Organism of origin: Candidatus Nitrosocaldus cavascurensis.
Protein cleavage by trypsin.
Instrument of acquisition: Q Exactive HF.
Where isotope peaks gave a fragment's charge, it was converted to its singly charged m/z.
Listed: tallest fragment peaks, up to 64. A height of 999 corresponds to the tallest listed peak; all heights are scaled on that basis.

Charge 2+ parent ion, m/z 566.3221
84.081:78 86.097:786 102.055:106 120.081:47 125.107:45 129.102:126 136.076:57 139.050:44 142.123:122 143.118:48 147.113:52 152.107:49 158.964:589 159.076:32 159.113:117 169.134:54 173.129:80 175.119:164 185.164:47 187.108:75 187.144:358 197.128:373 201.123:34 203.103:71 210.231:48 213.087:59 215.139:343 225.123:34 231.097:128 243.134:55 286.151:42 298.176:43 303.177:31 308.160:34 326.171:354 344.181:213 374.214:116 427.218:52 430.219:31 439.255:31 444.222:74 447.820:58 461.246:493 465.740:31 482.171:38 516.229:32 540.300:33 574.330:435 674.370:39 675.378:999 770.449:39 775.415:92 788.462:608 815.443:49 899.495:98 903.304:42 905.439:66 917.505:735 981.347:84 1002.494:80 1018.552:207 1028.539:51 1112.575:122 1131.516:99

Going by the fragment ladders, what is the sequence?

The precursor at m/z 566.3221 with charge 2+ has a neutral mass of 1130.630 Da.

From the C-terminus, the y series, with water plus one proton (19.018) as its origin:
y1 175.119: +156.101 = R
y2 303.177: +128.058 = Q
y3 374.214: +71.037 = A
y4 461.246: +87.032 = S
y5 574.330: +113.084 = L/I
y6 675.378: +101.048 = T
y7 788.462: +113.084 = L/I
y8 917.505: +129.043 = E
y9 1018.552: +101.047 = T
MH+ - last y ion: 113.08 = L/I

With a proton (1.007) as the starting point, the b ladder from the N-terminus reads:
b2 215.139: +214.132 = possibly L/I + T
b3 344.181: +129.042 = E

The sequence assigned to this spectrum is LTELTLSAQR, and its computed mass is 1130.630 Da. The masses do not tell L from I, so that choice is not read from the ladders.

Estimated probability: 99%
Peaks accounted for:
86.097  imm(L/I)
102.055  imm(E)
159.076  int. SA
173.129  int. LS-CO
175.119  y1
187.144  a2
197.128  b2-H2O
201.123  int. LS
203.103  int. TE-CO
213.087  int. TE-H2O
215.139  b2
225.123  int. EL-H2O
231.097  int. TE
243.134  int. EL
286.151  y2-NH3
303.177  y2
326.171  b3-H2O
344.181  b3
374.214  y3
439.255  b4-H2O
444.222  y4-NH3
461.246  y4
540.300  b5-H2O
574.330  y5
675.378  y6
770.449  y7-H2O
788.462  y7
899.495  y8-H2O
917.505  y8
1018.552  y9